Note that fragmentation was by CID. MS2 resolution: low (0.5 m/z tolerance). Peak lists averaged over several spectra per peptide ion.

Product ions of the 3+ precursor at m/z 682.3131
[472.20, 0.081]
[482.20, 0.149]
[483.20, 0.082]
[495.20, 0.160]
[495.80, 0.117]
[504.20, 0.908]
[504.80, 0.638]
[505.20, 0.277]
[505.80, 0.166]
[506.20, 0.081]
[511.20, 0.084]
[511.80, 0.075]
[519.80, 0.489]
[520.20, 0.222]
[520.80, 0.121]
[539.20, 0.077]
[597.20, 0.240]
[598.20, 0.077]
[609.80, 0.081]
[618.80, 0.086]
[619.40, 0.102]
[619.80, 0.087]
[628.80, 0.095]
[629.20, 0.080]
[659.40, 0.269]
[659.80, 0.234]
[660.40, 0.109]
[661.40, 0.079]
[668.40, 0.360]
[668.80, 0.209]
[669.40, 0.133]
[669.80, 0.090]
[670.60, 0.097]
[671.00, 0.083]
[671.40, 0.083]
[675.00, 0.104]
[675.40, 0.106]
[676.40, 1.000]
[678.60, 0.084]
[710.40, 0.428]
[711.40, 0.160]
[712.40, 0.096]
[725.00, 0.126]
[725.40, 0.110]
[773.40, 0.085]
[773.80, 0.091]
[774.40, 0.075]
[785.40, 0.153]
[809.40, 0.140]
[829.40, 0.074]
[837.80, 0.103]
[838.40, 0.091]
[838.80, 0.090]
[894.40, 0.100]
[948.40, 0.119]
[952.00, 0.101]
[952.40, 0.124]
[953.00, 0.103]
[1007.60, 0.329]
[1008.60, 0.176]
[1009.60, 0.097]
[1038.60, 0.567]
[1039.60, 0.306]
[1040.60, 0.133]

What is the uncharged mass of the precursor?
First m/z − 1.00728, then × 3: 2043.917 Da.

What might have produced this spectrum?
AADIEC[Carbamidomethyl]HLQPTVIDC[Carbamidomethyl]M[Oxidation]R
Posterior probability: 0.99
Could also be: none close

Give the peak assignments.
482.20 -> y(3) | 597.20 -> y(4) | 710.40 -> y(5) | 809.40 -> y(6) | 1007.60 -> y(8) | 504.20 -> y(8)^2+ | 894.40 -> y(14)^2+ | 952.00 -> y(15)^2+ | 1038.60 -> b(9) | 519.80 -> b(9)^2+ | 618.80 -> b(11)^2+ | 668.40 -> b(12)^2+ | 725.00 -> b(13)^2+ | 773.40 -> y(12)^2+ or b(14)-H2O^2+ | 676.40 -> parent-H2O^3+ | 598.20 -> y(4) isotope | 711.40 -> y(5) isotope | 1008.60 -> y(8) isotope | 1039.60 -> b(9) isotope